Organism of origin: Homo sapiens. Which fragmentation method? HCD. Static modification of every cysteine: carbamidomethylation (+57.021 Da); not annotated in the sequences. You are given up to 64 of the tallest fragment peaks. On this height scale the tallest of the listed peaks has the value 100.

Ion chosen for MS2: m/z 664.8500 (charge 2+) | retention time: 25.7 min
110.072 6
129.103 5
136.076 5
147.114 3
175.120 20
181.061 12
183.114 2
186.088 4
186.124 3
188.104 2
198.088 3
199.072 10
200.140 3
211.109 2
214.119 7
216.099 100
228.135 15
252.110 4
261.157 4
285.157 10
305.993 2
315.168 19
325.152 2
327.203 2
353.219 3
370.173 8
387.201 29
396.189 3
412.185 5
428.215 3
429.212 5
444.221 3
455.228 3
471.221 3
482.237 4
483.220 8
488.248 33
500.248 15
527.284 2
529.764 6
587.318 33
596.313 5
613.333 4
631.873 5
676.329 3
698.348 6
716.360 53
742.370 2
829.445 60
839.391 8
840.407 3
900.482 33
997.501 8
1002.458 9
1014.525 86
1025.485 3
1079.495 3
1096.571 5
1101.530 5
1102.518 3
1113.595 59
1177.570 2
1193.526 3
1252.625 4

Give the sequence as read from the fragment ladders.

Neutral mass 1327.685 Da (precursor m/z 664.8500, 2+).

y series from the C-terminal end, starting value H2O + H+ (19.018):
y1 175.120: +156.102 = R
y3 387.201: +212.081 = a gap that may be D + P (this step gives no order)
y4 488.248: +101.047 = T
y5 587.318: +99.070 = V
y6 716.360: +129.042 = E
y7 829.445: +113.085 = L/I
y8 900.482: +71.037 = A
y9 1014.525: +114.043 = N
y10 1113.595: +99.070 = V
Delta mass, final y ion to intact peptide (MH+): 215.10 = a gap that may be N + T, or Q + S (this step gives no order)

For the b series, read from the N-terminus and start from a proton (1.007):
b2 216.099: +215.092 = a gap that may be N + T, or Q + S (this step gives no order)
b3 315.168: +99.069 = V
b4 429.212: +114.044 = N
b5 500.248: +71.036 = A
b6 613.333: +113.085 = L/I
b7 742.370: +129.037 = E

Partial sequence: (215.092 Da)VNALEVT(212.081 Da)R. Read L as L or I.

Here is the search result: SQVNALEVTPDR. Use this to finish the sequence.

SQ accounts for the 215.092 gap (calc. 215.091).
PD accounts for the 212.081 gap (calc. 212.080).
The peptide's calculated mass is 1327.673 Da.

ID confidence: 0.99
Peaks accounted for: 175.120 -> y1 | 387.201 -> y3 | 488.248 -> y4 | 587.318 -> y5 | 716.360 -> y6 | 829.445 -> y7 | 900.482 -> y8 | 1014.525 -> y9 | 1113.595 -> y10 | 216.099 -> b2 | 315.168 -> b3 | 429.212 -> b4 | 500.248 -> b5 | 613.333 -> b6 | 742.370 -> b7 | 370.173 -> y3-NH3 | 471.221 -> y4-NH3 | 698.348 -> y6-H2O | 997.501 -> y9-NH3 | 1096.571 -> y10-NH3 | 198.088 -> b2-H2O | 199.072 -> b2-NH3 | 412.185 -> b4-NH3 | 482.237 -> b5-H2O | 483.220 -> b5-NH3 | 596.313 -> b6-NH3 | 188.104 -> a2 | 186.088 -> int. NA | 186.124 -> int. VN-CO | 200.140 -> int. QV-CO | 214.119 -> int. VN | 228.135 -> int. QV | 285.157 -> int. VNA | 428.215 -> int. NALE